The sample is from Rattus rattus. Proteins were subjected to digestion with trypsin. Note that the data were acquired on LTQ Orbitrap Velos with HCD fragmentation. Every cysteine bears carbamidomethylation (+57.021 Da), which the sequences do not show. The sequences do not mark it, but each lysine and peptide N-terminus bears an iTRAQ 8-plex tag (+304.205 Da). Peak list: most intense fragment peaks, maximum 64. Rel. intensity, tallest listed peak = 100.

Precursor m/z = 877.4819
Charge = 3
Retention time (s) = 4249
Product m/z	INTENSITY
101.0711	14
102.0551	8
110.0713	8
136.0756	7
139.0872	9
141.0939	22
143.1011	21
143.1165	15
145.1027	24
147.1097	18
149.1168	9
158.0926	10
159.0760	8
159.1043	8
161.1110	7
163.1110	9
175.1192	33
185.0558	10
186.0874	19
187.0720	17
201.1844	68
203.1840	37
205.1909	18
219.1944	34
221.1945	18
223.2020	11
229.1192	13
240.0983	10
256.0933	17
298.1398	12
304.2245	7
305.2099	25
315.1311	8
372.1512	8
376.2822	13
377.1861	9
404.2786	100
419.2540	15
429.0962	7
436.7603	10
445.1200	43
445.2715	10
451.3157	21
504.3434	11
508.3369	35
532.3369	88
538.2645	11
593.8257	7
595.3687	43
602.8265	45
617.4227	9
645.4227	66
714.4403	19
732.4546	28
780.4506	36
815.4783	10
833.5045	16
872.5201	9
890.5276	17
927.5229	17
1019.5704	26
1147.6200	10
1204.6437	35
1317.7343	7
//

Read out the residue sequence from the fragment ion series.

A precursor at m/z 877.4819 with charge 3+ means a neutral mass of 2629.424 Da.

The y series is read from the C-terminus and starts from water plus a proton (19.018):
y1 451.3157: +432.2979 = K(+304.21)
y2 508.3369: +57.0212 = G
y3 595.3687: +87.0318 = S
y5 780.4506: +185.0819 = a gap consistent with A + N, or G + Q
y6 927.5229: +147.0723 = F
Remainder from the last y ion to MH+: 1702.91 = a gap, left open

Series: b; read from: N-terminus; start: a proton (1.007):
b1 404.2786: +403.2713 = V with the terminal +304.21
b2 532.3369: +128.0583 = Q
b3 645.4227: +113.0858 = L/I
b4 732.4546: +87.0319 = S
b5 833.5045: +101.0499 = T
b6 890.5276: +57.0231 = G
b7 1019.5704: +129.0428 = E
b8 1147.6200: +128.0496 = Q
b9 1204.6437: +57.0237 = G
b10 1317.7343: +113.0906 = L/I

Joining the ladders at b 1317.7343 and y 927.5229: 386.18 = a gap, left open

Partial sequence: VQLSTGEQGL{386.18}F{185.0819}SGK. L is written for L/I.

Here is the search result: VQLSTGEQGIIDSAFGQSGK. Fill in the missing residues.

The gap of 386.18 is IDSA, calculated 386.180.
The gap of 185.0819 is GQ, calculated 185.080.
Peptide mass: 2629.417 Da (calculated).

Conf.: 99%
Fragment assignments:
  451.32 y1 +K
  508.34 y2 +G
  595.37 y3 +S
  780.45 y5 +GQ
  927.52 y6 +F
  404.28 b1 +V
  532.34 b2 +Q
  645.42 b3 +L
  732.45 b4 +S
  833.50 b5 +T
  890.53 b6 +G
  1019.57 b7 +E
  1147.62 b8 +Q
  1204.64 b9 +G
  1317.73 b10 +I
  714.44 b4-18
  815.48 b5-18
  872.52 b6-18
  376.28 a1
  504.34 a2
  617.42 a3
  158.09 int QG-28
  159.08 int TG
  186.09 int QG
  187.07 int GE
  229.12 int ID
  315.13 int GEQ
  372.15 int GEQG
  101.07 Imm-Q
  102.06 Imm-E
  305.21 intact tag